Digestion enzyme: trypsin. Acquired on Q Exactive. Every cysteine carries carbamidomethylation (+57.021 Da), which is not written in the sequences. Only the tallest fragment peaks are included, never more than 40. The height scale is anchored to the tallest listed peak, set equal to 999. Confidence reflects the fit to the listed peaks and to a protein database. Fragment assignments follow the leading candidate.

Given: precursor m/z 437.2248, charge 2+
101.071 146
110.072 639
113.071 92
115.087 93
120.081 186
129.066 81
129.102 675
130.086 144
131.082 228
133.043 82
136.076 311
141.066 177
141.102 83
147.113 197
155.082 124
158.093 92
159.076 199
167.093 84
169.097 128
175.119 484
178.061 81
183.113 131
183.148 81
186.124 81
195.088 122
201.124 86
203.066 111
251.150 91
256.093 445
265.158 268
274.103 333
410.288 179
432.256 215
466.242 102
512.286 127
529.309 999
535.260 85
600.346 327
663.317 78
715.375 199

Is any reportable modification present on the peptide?
No.

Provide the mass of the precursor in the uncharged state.
That works out to 872.435 Da: (m/z − 1.00728) × 2.

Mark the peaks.
175.119: y1
432.256: y4
529.309: y5
265.158: y5++
600.346: y6
715.375: y7
159.076: b2
274.103: b3
158.093: y1-NH3
512.286: y5-NH3
141.066: b2-H2O
256.093: b3-H2O
131.082: a2
141.102: AP-CO internal
155.082: PG internal
169.097: AP internal
183.113: LS-H2O internal
201.124: LS internal
203.066: SD internal

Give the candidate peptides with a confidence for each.
1) ASDAPGLSR [firm]

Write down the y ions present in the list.
y1, y4, y5, y6 and y7.

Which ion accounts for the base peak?
m/z 529.309 is identified as y5, representing the last 5 residues (PGLSR), charge 1+.

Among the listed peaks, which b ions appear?
b2 and b3.

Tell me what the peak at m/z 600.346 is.
m/z 600.346 is y6: the last 6 residues (APGLSR), charge 1+.